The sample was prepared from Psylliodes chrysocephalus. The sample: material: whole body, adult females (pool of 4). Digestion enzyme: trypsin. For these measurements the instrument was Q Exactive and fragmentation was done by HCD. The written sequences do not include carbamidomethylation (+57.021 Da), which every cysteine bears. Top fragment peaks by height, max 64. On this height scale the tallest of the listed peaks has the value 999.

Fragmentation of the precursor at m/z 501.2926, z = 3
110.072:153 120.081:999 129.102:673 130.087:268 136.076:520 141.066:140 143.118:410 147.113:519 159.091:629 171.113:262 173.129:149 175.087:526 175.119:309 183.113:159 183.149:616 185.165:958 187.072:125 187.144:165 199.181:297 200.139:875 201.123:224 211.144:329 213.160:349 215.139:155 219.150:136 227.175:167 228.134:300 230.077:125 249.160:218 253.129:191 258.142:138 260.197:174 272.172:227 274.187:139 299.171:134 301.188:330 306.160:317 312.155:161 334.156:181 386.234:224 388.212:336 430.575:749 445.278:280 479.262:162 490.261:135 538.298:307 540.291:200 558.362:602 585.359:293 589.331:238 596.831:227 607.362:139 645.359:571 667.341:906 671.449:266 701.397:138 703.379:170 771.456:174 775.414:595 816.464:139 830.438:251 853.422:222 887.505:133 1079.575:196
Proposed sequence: LVPLEETIKGFQK
Confidence: 99%
Could also be: none close
PTMs: none | Error: +0.5 ppm | Cleavages seen: 6 of 12 | Protein match: ATP synthase subunit beta (PSYICH_LOCUS10510, A0A9P0GE64) | Taxon: Psylliodes chrysocephalus
Explained peaks:
- 120.081: imm(F)
- 185.165: a2
- 430.575: y11³⁺
- 129.102: y1-H2O
- 645.359: y11²⁺
- 147.113: y1
- 213.160: b2
- 130.087: y1-NH3
- 596.831: y10²⁺
- 540.291: y9²⁺
- 1079.575: y9
- 479.262: y4
- 607.362: y5
- 258.142: y2-NH3